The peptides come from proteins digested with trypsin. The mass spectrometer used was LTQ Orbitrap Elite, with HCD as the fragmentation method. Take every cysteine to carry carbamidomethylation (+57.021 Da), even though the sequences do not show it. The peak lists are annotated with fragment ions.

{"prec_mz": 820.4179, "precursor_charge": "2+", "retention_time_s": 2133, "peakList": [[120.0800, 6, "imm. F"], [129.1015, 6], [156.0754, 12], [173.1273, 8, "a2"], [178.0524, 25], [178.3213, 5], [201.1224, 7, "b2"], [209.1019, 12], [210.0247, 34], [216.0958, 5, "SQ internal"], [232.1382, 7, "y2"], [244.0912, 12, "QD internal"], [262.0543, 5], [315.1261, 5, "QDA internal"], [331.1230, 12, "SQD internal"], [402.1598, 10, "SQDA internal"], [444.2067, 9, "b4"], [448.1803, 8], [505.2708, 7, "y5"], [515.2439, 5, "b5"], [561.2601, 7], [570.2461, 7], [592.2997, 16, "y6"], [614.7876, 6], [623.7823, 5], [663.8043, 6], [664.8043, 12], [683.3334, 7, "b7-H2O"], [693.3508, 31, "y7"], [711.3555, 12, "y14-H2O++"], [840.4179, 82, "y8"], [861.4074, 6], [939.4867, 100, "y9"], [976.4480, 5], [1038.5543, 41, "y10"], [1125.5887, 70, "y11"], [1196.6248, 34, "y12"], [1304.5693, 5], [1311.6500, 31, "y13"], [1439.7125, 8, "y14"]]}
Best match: LSQDASVVFTSSSVGR
Match confidence: 0.99
Modifications: none
Formula: C69H114N20O26
Bond coverage: 11 of 15
Neutral mass: 1638.821 Da
Residues whose order the peaks leave open: L1-S2, S12-V14, G15-R16